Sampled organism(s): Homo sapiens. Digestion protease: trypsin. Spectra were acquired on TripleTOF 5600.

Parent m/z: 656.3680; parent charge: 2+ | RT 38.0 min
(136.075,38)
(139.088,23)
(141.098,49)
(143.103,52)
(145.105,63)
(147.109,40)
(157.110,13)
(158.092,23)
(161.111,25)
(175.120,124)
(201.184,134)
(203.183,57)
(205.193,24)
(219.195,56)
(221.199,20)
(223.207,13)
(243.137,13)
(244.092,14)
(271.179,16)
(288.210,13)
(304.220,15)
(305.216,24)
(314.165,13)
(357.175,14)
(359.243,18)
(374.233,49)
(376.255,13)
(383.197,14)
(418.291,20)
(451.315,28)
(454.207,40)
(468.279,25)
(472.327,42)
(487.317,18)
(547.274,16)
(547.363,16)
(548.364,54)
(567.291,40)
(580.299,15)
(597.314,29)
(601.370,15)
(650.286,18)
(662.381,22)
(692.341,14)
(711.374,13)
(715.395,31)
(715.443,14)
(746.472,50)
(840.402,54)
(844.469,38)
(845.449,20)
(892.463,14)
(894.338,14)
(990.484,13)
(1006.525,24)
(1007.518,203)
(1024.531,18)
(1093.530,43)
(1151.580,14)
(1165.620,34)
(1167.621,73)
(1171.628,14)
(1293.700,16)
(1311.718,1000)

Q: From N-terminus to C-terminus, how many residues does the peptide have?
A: Residues: 8.

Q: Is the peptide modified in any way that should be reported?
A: Yes. To be listed: an iTRAQ 8-plex tag on the N-terminus.

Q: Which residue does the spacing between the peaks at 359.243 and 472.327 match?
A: The difference is 113.084, which corresponds to leucine or isoleucine (L/I), residue mass 113.084.

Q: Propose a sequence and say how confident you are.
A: [+304.2054]-YENELALR - 90%

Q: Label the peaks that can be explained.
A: imm(Y) 136.075 | y(1)-H2O+ 157.110 | y(1)-NH3+ 158.092 | y(1)+ 175.120 | y(2)-NH3+ 271.179 | y(2)+ 288.210 | intact tag 305.216 | y(3)+ 359.243 | b(1)+ 468.279 | y(4)+ 472.327 | b(2)+ 597.314 | y(5)+ 601.370 | b(3)+ 711.374 | b(4)+ 840.402 | y(7)+ 844.469 | b(6)-H2O+ 1006.525 | b(6)-NH3+ 1007.518 | b(6)+ 1024.531

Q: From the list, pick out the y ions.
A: y1, y2, y3, y4, y5 and y7.

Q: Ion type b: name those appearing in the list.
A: b1, b2, b3, b4 and b6.